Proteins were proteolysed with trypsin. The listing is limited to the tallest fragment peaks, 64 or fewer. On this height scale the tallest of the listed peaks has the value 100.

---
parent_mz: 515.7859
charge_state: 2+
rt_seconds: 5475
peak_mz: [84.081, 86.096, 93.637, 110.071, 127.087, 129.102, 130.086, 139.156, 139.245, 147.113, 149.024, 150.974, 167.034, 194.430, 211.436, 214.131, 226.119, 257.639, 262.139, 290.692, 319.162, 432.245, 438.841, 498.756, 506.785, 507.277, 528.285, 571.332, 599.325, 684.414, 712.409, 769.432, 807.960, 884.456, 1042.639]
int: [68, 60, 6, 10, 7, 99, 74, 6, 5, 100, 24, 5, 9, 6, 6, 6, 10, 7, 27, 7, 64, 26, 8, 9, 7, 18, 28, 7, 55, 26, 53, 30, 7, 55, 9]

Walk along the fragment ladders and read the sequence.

The precursor appears at m/z 515.7859 with charge 2+; its neutral mass is 1029.557 Da.

y ions in order from the C-terminus, measured from water plus a proton (19.018):
y1 147.113: +128.095 = K
y2 262.139: +115.026 = D
y3 319.162: +57.023 = G
y4 432.245: +113.083 = L/I
From the last y ion to the intact peptide (MH+): 598.32 = a gap of unknown composition

Stepping through the b ions from the N-terminus, beginning from a proton (1.007):
b1 214.131: +213.124 = R with the terminal +57.02
b? 528.285: +314.154 = a gap, perhaps Q + W
b? 599.325: +71.040 = A
b? 712.409: +113.084 = L/I
b? 769.432: +57.023 = G
b? 884.456: +115.024 = D
Final b -> MH+ less water: 128.10 = K

Together the steps give [+57.0215]-R[314.154 Da]ALGDK, with each open stretch written as its mass. L is written for L/I.

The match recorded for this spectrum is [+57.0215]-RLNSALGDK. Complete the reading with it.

314.154 = LNS (calculated 314.159)
Calculated mass 1029.557 Da; observed 1029.557 Da.

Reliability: high, 85%
Fragment ions:
147.113: y(1)
262.139: y(2)
319.162: y(3)
432.245: y(4)
214.131: b(1)
528.285: b(4)
599.325: b(5)
712.409: b(6)
769.432: b(7)
884.456: b(8)
129.102: y(1)-H2O
130.086: y(1)-NH3
571.332: a(5)
684.414: a(6)
506.785: p-H2O++
507.277: p-NH3++
84.081: imm. K-NH3
86.096: imm. L/I